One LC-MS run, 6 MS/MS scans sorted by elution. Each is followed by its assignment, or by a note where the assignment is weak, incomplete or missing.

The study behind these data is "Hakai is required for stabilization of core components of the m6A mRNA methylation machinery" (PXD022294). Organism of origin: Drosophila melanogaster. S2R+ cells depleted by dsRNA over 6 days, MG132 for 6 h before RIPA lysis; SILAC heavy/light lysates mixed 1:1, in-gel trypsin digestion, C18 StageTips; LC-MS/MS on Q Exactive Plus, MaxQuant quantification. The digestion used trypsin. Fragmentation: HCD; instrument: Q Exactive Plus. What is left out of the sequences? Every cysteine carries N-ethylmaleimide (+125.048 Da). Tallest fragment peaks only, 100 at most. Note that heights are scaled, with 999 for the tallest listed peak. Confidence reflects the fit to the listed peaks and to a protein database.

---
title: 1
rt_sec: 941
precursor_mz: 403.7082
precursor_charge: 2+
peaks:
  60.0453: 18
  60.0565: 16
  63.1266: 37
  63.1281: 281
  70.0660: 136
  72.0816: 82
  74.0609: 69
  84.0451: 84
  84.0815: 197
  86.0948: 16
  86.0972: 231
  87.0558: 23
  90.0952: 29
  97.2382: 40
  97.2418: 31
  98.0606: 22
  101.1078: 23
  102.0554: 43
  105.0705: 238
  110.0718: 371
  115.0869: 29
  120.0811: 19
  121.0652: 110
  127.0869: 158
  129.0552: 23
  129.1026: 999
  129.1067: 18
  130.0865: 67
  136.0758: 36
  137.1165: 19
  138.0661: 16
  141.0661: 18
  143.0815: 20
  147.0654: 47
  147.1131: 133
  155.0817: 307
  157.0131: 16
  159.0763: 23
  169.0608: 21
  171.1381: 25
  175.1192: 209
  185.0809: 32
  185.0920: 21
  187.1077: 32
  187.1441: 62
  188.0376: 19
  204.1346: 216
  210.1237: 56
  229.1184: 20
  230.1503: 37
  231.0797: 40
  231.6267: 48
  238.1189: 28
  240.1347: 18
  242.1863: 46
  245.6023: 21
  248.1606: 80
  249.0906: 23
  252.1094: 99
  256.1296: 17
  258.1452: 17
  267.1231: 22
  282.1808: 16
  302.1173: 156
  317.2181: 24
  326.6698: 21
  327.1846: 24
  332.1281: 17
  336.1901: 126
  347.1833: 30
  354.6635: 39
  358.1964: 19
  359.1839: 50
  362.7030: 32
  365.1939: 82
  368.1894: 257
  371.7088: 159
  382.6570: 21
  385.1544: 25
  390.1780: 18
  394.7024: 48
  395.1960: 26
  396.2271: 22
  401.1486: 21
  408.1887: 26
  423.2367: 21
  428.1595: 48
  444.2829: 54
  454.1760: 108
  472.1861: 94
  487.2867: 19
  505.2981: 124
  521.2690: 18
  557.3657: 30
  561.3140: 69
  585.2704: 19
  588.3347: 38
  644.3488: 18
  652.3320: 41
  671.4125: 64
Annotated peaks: y2 at 204.1346, y3 at 317.2181, y5 at 505.2981, y6 at 652.3320, y6++ at 326.6698, b1 at 98.0606, b2 at 155.0817, b3 at 302.1173, y2-NH3 at 187.1077, y5-H2O at 487.2867, y6-CH4SO at 588.3347, b3-CH4SO at 238.1189, b4-H2O at 385.1544, b5-H2O at 472.1861, b6-H2O at 585.2704, a1 at 70.0660, a2 at 127.0869, precursor-CH4SO++ at 371.7088, precursor-H2O++ at 394.7024, precursor-NH3++ at 395.1960, imm(S) at 60.0453, imm(T) at 74.0609, imm(K-NH3) at 84.0815, imm(L/I) at 86.0972, imm(K) at 101.1078
Best match: [Delta:H(2)C(2)]-AGM[Oxidation]TSLKG
Assignment confidence: highly likely
Other possibilities: none
Calculated monoisotopic mass: 805.4004 Da
Mass error: +1.8 ppm
Protein: Chaperonin containing TCP1 subunit 6 (CCT6, Q9VXQ5)
Residues whose order the peaks leave open: T4-S5, K7-G8

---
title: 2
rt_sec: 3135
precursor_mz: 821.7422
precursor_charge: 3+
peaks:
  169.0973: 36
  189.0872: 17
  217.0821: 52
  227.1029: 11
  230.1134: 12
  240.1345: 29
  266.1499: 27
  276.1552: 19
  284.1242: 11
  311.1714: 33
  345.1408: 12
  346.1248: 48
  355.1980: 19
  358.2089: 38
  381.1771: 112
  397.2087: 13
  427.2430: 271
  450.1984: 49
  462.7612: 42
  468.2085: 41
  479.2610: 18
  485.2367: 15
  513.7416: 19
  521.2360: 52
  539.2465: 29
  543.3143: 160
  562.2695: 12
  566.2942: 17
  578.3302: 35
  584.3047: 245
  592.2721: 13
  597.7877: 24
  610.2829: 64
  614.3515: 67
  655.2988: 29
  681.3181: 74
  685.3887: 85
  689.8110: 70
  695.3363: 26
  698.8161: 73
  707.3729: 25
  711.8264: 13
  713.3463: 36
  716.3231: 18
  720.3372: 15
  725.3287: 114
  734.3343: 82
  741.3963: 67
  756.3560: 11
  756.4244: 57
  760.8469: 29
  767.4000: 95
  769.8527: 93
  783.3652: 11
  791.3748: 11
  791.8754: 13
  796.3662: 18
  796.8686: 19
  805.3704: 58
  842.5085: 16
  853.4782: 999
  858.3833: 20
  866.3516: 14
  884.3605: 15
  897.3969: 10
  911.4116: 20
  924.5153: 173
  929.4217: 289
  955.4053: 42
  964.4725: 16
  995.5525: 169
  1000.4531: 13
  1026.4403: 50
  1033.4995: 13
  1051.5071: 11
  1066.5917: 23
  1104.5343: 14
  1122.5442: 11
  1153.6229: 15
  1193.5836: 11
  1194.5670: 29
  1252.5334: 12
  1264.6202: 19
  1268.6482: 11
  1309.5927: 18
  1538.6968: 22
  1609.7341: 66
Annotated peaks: y2 at 276.1552, y5 at 543.3143, y6 at 614.3515, y7 at 685.3887, y8 at 756.4244, y9 at 853.4782, y9++ at 427.2430, y10 at 924.5153, y10++ at 462.7612, y11 at 995.5525, y12 at 1066.5917, y13 at 1153.6229, y14 at 1268.6482, y17++ at 767.4000, b2 at 217.0821, b3 at 346.1248, b8 at 858.3833, b9 at 929.4217, b10++ at 513.7416, b11++ at 562.2695, b12 at 1194.5670, b12++ at 597.7877, b13 at 1309.5927, b13++ at 655.2988, b14++ at 698.8161, b15++ at 734.3343, b16 at 1538.6968, b16++ at 769.8527, b17 at 1609.7341, b17++ at 805.3704, b9-H2O at 911.4116, b14-H2O++ at 689.8110, b15-H2O++ at 725.3287, b16-H2O++ at 760.8469, b17-H2O++ at 796.3662, a2 at 189.0872, int. AP at 169.0973, int. EP at 227.1029, int. SAA at 230.1134, int. AAP at 240.1345, int. APP at 266.1499, int. PAD at 284.1242, int. AAAP at 311.1714, int. ADSA at 345.1408, int. PEK at 355.1980, int. KSAA at 358.2089, int. PPAD at 381.1771, int. PAVE at 397.2087, int. PPADS at 468.2085, int. PAAAPA at 479.2610, int. PPADSA at 539.2465, int. PEKSAA at 584.3047, b17-H2O++ M+1 at 796.8686
Best match: SEEPEKSAAPPADSAAAPAAAPAVEK as its M+1 isotope
Assignment confidence: almost certain
Other possibilities: none
Calculated monoisotopic mass: 2461.1973 Da
Protein: Failed axon connections (fax, Q95RI5)
Residues whose order the peaks leave open: S1-E2, P4-A8, P22-V24, E25-K26

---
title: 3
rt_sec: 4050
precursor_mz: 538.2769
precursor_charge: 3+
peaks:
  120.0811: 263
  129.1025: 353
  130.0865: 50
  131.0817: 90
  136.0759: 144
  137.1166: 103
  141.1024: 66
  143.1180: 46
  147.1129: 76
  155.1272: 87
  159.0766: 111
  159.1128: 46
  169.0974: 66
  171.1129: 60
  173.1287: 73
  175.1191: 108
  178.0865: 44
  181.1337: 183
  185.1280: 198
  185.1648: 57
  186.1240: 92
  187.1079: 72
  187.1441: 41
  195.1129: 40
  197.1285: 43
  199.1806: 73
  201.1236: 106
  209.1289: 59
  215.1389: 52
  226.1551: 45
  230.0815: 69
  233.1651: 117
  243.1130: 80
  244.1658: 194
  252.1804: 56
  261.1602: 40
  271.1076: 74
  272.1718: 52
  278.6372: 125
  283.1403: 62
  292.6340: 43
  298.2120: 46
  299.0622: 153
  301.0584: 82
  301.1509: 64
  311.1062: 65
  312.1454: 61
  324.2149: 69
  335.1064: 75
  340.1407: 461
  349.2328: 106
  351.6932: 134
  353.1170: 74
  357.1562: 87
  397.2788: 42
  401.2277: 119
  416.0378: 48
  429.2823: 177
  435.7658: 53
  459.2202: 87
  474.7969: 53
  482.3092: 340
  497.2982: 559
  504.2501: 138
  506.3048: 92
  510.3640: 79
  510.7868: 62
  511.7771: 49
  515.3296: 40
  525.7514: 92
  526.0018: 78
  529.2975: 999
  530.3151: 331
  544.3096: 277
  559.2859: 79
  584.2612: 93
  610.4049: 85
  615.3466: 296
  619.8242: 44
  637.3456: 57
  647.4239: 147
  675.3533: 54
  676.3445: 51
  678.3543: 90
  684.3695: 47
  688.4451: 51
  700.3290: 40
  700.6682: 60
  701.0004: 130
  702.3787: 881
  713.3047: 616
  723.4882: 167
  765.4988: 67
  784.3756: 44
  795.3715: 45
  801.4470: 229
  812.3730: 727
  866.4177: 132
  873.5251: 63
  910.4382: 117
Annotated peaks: y1 at 147.1129, y2 at 244.1658, y4 at 429.2823, y5 at 544.3096, y6 at 615.3466, y7 at 702.3787, y7++ at 351.6932, y8 at 801.4470, y8++ at 401.2277, y12++ at 637.3456, b2 at 340.1407, b4 at 584.2612, b4++ at 292.6340, b5 at 713.3047, b5++ at 357.1562, b6 at 812.3730, y1-H2O at 129.1025, y1-NH3 at 130.0865, y2-H2O at 226.1551, y7-H2O at 684.3695, a2 at 312.1454, a6 at 784.3756, int. DGK at 301.1509, imm(F) at 120.0811
Best match: HW[Oxidation]PFEVVSADGKPK
Assignment confidence: more likely than not
Other possibilities: none

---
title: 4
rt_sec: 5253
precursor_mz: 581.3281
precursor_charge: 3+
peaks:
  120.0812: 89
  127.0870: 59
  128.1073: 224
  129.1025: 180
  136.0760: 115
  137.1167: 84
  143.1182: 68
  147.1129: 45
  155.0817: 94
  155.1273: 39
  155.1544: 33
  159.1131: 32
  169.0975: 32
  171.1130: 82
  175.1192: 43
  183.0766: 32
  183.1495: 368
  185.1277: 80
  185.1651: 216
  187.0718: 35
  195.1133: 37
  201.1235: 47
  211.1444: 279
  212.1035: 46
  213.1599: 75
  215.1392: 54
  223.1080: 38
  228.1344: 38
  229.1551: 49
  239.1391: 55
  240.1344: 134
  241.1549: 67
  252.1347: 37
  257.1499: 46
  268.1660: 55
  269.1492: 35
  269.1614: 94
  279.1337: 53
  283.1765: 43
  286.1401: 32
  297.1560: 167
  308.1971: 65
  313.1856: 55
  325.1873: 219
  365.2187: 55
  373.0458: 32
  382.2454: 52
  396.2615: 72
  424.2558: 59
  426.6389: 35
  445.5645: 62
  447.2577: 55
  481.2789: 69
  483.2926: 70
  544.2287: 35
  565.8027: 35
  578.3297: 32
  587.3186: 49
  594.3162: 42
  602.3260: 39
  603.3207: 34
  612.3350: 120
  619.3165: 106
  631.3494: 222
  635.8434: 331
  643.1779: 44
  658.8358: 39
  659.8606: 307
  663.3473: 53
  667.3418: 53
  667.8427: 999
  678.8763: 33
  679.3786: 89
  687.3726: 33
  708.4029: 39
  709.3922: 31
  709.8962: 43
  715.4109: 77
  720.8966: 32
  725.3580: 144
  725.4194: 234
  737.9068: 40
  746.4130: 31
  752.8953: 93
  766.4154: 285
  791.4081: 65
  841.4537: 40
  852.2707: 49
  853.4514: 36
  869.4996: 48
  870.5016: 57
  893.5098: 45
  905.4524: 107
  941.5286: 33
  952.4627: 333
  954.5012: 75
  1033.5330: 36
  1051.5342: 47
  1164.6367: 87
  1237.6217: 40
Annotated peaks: y2 at 269.1614, y7 at 725.3580, y8 at 853.4514, y9 at 954.5012, y11 at 1164.6367, y12++ at 631.3494, y13++ at 659.8606, y14++ at 709.3922, y15++ at 737.9068, y16++ at 766.4154, b2 at 211.1444, b3 at 268.1660, b4 at 325.1873, b5 at 424.2558, b6 at 481.2789, b7 at 578.3297, a2 at 183.1495, a5 at 396.2615, int. GPP at 252.1347, int. PPL at 308.1971, int. GPPL at 365.2187, y14++ M+1 at 709.8962
Best match: [Delta:H(2)C(2)]-LAGGVGPPLTKPNSSAHL
Assignment confidence: highly likely
Other possibilities: none
Calculated monoisotopic mass: 1740.9523 Da
Mass error: +5.8 ppm
Protein: Phosphoacetylglucosamine mutase (nst, Q9VTZ4)
Residues whose order the peaks leave open: L1-A2, P8-L9, P12-A16, H17-L18

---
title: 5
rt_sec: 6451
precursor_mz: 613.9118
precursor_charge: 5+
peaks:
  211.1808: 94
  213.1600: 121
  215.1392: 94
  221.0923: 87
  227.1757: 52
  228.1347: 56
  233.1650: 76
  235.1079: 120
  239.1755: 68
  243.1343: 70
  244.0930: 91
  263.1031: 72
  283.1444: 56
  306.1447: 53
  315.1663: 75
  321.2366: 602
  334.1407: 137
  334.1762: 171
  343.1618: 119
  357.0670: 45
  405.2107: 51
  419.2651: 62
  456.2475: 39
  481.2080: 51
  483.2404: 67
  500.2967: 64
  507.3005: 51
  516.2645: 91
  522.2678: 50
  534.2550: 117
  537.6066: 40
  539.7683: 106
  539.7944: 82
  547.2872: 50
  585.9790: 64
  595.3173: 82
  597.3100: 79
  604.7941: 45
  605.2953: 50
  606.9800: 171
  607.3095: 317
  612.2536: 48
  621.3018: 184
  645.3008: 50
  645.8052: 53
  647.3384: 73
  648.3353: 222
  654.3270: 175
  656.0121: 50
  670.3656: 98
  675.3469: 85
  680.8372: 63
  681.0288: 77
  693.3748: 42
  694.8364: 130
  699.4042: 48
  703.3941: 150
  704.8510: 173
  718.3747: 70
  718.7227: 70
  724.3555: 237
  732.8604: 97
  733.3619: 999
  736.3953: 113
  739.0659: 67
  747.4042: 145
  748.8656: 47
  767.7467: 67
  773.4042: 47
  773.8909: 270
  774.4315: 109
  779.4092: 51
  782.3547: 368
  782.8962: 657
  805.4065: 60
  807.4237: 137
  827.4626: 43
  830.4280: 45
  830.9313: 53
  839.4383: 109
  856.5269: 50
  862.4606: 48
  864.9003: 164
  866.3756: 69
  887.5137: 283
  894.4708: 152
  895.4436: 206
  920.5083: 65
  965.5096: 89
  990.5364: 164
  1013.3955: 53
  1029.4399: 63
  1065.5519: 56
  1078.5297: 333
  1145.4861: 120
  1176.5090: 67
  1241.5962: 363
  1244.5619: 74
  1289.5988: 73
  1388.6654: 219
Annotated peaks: y2 at 321.2366, y4 at 507.3005, y5 at 670.3656, y6 at 807.4237, y7 at 920.5083, y9++ at 539.7944, y10++ at 597.3100, y11++ at 654.3270, y12++ at 704.8510, y13++ at 733.3619, y14++ at 782.8962, y14+++ at 522.2678, y15++ at 839.4383, b2 at 213.1600, b7 at 862.4606, b9 at 1078.5297, b9++ at 539.7683, b10 at 1241.5962, b10++ at 621.3018, b11 at 1388.6654, b11++ at 694.8364, y13-H2O++ at 724.3555, y14-H2O++ at 773.8909, y15-H2O++ at 830.4280, y15-NH3++ at 830.9313, int. TL at 215.1392, int. YA at 235.1079
Best match: VLWHPTQTDYFIVGTNDGTLHYADK[Label:13C(6)15N(2)]R[Label:13C(6)15N(4)]
Assignment confidence: almost certain
Other possibilities: none
Calculated monoisotopic mass: 3064.5162 Da
Mass error: +2.1 ppm
Protein: Periodic tryptophan protein 1 homolog (nclb, A1Z8D0)
Residues whose order the peaks leave open: V1-L2, W3-Q7, T8-D9, G18-T19, A23-D24, K25-R26

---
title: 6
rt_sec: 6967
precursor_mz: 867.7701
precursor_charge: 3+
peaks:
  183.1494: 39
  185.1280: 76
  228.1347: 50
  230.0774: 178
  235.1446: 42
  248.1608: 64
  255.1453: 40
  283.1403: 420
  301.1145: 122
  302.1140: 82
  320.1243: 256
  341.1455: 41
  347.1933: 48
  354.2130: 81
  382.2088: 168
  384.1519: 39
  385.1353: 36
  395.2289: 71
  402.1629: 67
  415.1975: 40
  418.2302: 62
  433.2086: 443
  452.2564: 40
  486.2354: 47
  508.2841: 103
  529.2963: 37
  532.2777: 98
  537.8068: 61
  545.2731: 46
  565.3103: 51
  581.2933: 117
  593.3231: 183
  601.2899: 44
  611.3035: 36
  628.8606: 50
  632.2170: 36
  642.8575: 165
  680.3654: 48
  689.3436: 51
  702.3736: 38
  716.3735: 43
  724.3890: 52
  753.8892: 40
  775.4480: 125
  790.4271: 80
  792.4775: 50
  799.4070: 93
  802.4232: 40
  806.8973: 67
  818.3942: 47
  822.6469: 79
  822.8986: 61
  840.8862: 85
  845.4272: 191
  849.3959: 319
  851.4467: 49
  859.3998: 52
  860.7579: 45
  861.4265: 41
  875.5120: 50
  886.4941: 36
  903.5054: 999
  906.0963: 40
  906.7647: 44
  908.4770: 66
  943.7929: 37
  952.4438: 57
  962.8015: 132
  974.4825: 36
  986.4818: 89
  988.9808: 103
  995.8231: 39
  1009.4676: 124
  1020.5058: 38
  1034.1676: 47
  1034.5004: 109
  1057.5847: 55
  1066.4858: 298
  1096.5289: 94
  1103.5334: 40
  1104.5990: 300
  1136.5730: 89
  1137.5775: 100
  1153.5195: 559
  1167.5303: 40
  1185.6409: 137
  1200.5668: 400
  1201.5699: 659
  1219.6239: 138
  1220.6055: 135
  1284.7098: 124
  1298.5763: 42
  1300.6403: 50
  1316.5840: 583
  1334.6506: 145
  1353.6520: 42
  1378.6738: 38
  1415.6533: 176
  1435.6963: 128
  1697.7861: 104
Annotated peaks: y2 at 248.1608, y3 at 395.2289, y6++ at 433.2086, y7 at 952.4438, y8 at 1009.4676, y9 at 1066.4858, y10 at 1153.5195, y11 at 1316.5840, y12 at 1415.6533, y15 at 1697.7861, y15++ at 849.3959, b5 at 508.2841, b6 at 565.3103, b8 at 775.4480, b9 at 903.5054, b9++ at 452.2564, b11 at 1057.5847, b11++ at 529.2963, b12 at 1185.6409, b12++ at 593.3231, b13 at 1284.7098, b13++ at 642.8575, b14++ at 724.3890, b21++ at 1103.5334, y11-H2O at 1298.5763, y15-NH3++ at 840.8862, a9 at 875.5120, precursor-H2O+++ at 861.4265, precursor++ at 1300.6403, int. QV at 228.1347, int. QPG at 283.1403, int. PGQV at 382.2088, int. PGQVY at 545.2731
Best match: IGTHVGPLQPGQVYSGGSCELFTK as its M+1 isotope
Assignment confidence: almost certain
Other possibilities: none
Calculated monoisotopic mass: 2599.2741 Da
Residues whose order the peaks leave open: I1-V5, P7-L8, P10-G11, C19-L21, T23-K24